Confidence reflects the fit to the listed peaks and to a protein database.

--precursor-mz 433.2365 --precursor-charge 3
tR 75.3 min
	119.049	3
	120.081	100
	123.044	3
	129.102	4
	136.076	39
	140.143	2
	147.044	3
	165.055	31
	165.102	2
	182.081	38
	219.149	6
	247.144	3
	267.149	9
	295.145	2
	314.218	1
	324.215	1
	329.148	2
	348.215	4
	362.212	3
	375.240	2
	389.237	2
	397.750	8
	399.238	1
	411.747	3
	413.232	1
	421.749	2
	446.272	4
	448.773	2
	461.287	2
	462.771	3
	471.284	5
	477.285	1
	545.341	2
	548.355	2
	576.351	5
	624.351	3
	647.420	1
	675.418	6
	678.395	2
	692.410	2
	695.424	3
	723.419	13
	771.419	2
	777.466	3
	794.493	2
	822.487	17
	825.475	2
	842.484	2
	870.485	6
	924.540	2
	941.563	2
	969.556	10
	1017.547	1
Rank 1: KGKYVVFFFY
Confidence: confident, 99%
Mods: none
Elemental formula: C69H92N12O13
Precursor error: -2.3 ppm
Share of listed intensity explained: 66%
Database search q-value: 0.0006
Source protein: Peroxiredoxin-1 (PRDX1, Q06830)
Taxon: Homo sapiens
Observed mass: 1296.688 Da
Order not shown by the fragments: K1-K3
Assigned peaks: {"Imm-F": 120.081, "Imm-Y": 136.076, "y1": 182.081, "VF-28 internal": 219.149, "VF internal": 247.144, "FF-28 internal": 267.149, "FF internal": 295.145, "b3": 314.218, "y2": 329.148, "b7^2+": 411.747, "b4": 477.285, "a5": 548.355, "b5": 576.351, "a6": 647.420, "b6": 675.418, "a7": 794.493, "b7": 822.487, "a8": 941.563, "b8": 969.556}

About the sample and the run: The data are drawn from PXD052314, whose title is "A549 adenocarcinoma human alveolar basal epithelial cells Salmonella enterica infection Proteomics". Organisms in this study: Escherichia coli and Homo sapiens. Note that the peptides were measured with no protease digestion. Data were collected with HCD fragmentation on Orbitrap Exploris 480.